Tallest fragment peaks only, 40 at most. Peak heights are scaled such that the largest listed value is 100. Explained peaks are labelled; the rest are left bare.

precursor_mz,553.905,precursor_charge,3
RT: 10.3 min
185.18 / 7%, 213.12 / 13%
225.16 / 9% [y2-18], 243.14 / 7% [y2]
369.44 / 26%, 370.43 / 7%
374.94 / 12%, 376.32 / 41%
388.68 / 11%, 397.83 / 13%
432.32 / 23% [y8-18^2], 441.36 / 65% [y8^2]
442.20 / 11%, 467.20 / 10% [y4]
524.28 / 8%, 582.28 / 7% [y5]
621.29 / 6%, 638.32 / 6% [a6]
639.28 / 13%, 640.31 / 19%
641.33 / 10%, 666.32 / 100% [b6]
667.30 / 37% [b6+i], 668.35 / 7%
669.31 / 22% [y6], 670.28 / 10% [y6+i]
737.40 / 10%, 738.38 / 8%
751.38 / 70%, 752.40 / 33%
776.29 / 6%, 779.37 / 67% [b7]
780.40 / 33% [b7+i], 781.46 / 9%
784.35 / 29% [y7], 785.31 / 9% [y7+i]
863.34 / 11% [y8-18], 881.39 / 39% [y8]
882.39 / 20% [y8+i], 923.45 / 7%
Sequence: SYRDSGIPDSDHSHS, very high, 99%
Elemental formula: C67H98N22O28; Matched intensity: 59%; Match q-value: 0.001; From protein: Leucine-rich repeat transmembrane protein FLRT3 (Flrt3, Q8BGT1); Protein's organism: Mus musculus; Order not shown by the fragments: S1-G6, H12-S13, H14-S15

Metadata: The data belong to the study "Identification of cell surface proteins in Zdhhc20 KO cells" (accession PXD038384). The sample was obtained from Mus musculus. Cell surface proteins biotinylated with Sulfo-NHS-SS-biotin and enriched, then digested; about 1 µg loaded on Evotips and separated on an Evosep One (15 cm column, 44 min) coupled to an Orbitrap Fusion Lumos, positive mode, with ion trap CID MS2. Sample details: material: pancreatic cancer cells; genotype: wild type (parental); extract: cell surface biotinylation enrichment. The peptides result from digestion with trypsin. Tandem mass spectra were obtained on Orbitrap Fusion Lumos by means of HCD fragmentation. The fragment scans are low resolution (about ±0.5 m/z).